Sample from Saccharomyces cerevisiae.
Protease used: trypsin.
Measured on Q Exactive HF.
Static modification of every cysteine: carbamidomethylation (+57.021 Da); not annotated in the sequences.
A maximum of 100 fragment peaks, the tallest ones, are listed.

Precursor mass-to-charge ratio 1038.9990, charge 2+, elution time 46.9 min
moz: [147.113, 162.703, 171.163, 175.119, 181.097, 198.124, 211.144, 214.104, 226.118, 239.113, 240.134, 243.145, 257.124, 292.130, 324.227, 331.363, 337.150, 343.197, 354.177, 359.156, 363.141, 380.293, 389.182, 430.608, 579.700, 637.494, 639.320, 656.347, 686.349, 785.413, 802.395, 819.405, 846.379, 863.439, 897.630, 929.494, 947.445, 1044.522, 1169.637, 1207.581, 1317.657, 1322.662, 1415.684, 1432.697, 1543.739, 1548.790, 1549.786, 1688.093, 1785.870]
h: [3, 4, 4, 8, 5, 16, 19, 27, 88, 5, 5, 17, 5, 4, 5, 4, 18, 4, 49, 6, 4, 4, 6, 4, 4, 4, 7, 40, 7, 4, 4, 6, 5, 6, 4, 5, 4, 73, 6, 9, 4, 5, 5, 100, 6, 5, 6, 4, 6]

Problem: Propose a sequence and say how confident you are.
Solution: YQPQQPQYPQYPQQQR 0.99

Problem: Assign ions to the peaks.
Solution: {"175.119": "y1", "656.347": "y5", "819.405": "y6", "1044.522": "y8", "1207.581": "y9", "1432.697": "y11", "1785.870": "y14", "292.130": "b2", "389.182": "b3", "639.320": "y5-NH3", "1543.739": "y12-NH3", "198.124": "internal-QP-CO", "226.118": "internal-QP", "257.124": "internal-QQ", "354.177": "internal-QPQ"}

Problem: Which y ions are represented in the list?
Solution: y1, y5, y6, y8, y9, y11 and y14.